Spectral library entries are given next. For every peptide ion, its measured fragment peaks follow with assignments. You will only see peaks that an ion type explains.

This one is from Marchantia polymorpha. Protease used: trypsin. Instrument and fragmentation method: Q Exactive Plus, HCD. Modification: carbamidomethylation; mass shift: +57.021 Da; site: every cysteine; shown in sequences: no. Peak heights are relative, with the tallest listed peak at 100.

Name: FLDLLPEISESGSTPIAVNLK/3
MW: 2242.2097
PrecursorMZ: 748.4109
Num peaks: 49
102.055 8 Imm-E
120.081 49 Imm-F
129.102 6 y1-H2O
130.086 4 y1-NH3
147.112 9 y1
183.148 11 internal LP-CO
189.087 5 internal ST
199.070 4 internal SE-H2O
199.107 8 internal TP
201.122 5 internal IS
211.144 8 internal LP
217.081 8 internal SE
227.102 33 internal PE
227.175 6 internal LL
229.117 9 internal LD
233.164 40 a2
260.196 8 y2
261.159 26 b2
282.179 7 internal PIA
312.191 6 internal TPI
340.185 25 internal LPE
342.201 24 internal LDL
357.212 5 y3-NH3
374.240 31 y3
376.185 66 b3
377.744 41 y7²⁺
381.246 5 internal PIAV
427.215 7 internal PEIS
455.283 7 internal LDLL
461.273 16 a4
473.307 13 y4
489.269 50 b4
495.291 6 internal PIAVN
544.343 27 y5
574.360 13 a5
602.353 37 b5
643.291 7 internal PEISES
657.424 8 y6
754.479 100 y7
812.426 10 y16-H2O²⁺
821.436 18 y16²⁺
828.442 8 b7
855.531 15 y8
941.529 6 b8
942.555 13 y9
999.582 19 y10
1086.614 16 y11
1284.661 6 y13-H2O
1302.690 12 y13
Reliability: 99%